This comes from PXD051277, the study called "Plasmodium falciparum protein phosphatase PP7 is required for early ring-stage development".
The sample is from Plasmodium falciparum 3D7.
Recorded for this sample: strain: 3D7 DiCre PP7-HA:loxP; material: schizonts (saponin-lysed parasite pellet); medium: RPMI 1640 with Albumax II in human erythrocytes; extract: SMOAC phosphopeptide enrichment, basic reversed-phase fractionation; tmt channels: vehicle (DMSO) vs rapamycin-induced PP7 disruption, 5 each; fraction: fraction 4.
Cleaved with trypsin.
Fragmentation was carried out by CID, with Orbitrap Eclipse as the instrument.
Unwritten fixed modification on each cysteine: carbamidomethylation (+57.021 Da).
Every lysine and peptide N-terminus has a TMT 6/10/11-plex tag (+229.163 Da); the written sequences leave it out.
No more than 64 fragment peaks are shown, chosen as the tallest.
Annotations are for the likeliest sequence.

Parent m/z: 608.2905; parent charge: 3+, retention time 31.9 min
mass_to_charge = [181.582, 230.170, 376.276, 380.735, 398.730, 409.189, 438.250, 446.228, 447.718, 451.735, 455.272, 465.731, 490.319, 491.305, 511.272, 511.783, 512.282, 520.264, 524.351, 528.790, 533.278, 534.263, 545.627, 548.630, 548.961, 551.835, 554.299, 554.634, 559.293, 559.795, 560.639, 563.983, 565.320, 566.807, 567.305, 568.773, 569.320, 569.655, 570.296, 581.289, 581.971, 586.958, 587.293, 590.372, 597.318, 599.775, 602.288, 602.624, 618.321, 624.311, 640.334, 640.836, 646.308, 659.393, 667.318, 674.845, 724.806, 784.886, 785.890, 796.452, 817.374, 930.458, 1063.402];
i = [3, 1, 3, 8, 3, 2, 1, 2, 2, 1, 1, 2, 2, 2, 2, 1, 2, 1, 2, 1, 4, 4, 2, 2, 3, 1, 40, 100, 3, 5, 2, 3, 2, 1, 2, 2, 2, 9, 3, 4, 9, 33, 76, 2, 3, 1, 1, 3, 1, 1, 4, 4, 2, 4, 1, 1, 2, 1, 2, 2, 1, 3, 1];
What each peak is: 376.276 y1, 490.319 y2, 380.735 y4++, 438.250 y5++, 511.783 y6++, 640.334 y8++, 1063.402 b6, 566.807 y7-H2O++, 567.305 y7-NH3++, 674.845 y9-H3PO4++, 446.228 b2-H3PO4, 586.958 precursor-CH4SO+++, 602.288 precursor-H2O+++, 230.170 intact tag, 640.836 y8++ iso1
Match: M(ox)S(ph)EQFDRNNK (prob. 90%)
PTMs: oxidation on M1 and phosphorylation on S2
Formula: C67[13C]8H122N19[15N]2O27PS
Precursor error: +0.6 ppm
Explained intensity: 17%
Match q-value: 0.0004
Observed mass: 1821.850 Da
Stretches of unproven order: M1-S2, E3-Q4, R7-N8